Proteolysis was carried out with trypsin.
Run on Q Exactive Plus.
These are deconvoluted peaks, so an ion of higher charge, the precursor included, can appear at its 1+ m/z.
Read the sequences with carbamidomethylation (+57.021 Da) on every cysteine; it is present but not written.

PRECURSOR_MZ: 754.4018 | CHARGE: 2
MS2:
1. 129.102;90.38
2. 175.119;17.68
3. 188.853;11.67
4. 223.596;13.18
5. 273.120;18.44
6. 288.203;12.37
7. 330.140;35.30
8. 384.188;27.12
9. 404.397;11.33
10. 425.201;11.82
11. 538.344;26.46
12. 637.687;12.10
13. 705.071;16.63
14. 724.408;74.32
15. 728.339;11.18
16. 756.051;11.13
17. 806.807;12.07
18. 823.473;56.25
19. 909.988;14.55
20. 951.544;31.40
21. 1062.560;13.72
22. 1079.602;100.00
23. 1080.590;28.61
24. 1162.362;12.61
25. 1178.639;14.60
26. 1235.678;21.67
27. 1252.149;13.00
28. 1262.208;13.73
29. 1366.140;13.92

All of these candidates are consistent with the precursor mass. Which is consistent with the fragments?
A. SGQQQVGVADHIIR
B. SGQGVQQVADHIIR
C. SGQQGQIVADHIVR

Candidate B: SGQGVQQVADHIIR. b and y ions that find a matching peak: 7 for A, 10 for B and 3 for C.

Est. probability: 99%
Fragment ions:
y1 +R	175.119
y2 +I	288.203
y4 +HI	538.344
y6 +AD	724.408
y7 +V	823.473
y8 +Q	951.544
y9 +Q	1079.602
y11 +GV	1235.678
b3 +SGQ	273.120
b4 +G	330.140
y9-NH3	1062.560